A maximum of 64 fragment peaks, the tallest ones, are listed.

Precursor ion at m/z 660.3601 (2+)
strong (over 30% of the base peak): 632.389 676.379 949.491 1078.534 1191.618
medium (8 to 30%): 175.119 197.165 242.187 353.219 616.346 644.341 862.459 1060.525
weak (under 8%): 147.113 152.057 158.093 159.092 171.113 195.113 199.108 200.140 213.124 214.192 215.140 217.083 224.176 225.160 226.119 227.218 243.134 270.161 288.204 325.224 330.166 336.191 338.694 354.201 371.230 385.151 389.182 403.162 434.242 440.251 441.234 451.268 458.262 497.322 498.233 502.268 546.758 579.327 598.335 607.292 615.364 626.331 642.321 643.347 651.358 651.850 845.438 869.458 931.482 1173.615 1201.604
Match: KLESWPQYLR, almost certain
Explained intensity: 81%
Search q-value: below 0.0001
Neutral mass: 1318.706 Da
Explained peaks:
| m/z | ion |
|---|---|
| 175.119 | y1 +R |
| 288.204 | y2 +L |
| 451.268 | y3 +Y |
| 579.327 | y4 +Q |
| 676.379 | y5 +P |
| 338.694 | y5²⁺ |
| 862.459 | y6 +W |
| 949.491 | y7 +S |
| 1078.534 | y8 +E |
| 1191.618 | y9 +L |
| 242.187 | b2 +KL |
| 371.230 | b3 +E |
| 458.262 | b4 +S |
| 644.341 | b5 +W |
| 869.458 | b7 +PQ |
| 158.093 | y1-NH3 |
| 434.242 | y3-NH3 |
| 845.438 | y6-NH3 |
| 931.482 | y7-H2O |
| 1060.525 | y8-H2O |
| 1173.615 | y9-H2O |
| 224.176 | b2-H2O |
| 225.160 | b2-NH3 |
| 353.219 | b3-H2O |
| 354.201 | b3-NH3 |
| 440.251 | b4-H2O |
| 441.234 | b4-NH3 |
| 626.331 | b5-H2O |
| 214.192 | a2 |
| 616.346 | a5 |
| 651.358 | p-H2O²⁺ |
| 651.850 | p-NH3²⁺ |
| 215.140 | LE-CO internal |
| 217.083 | ES internal |
| 226.119 | PQ internal |
| 243.134 | LE internal |
| 330.166 | LES internal |
| 385.151 | ESW-H2O internal |
| 389.182 | PQY internal |
| 403.162 | ESW internal |
| 502.268 | PQYL internal |
| 159.092 | immonium W |

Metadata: Species of origin: Danio rerio. Digestion of the proteins employed trypsin. Ion dissociation was performed by HCD.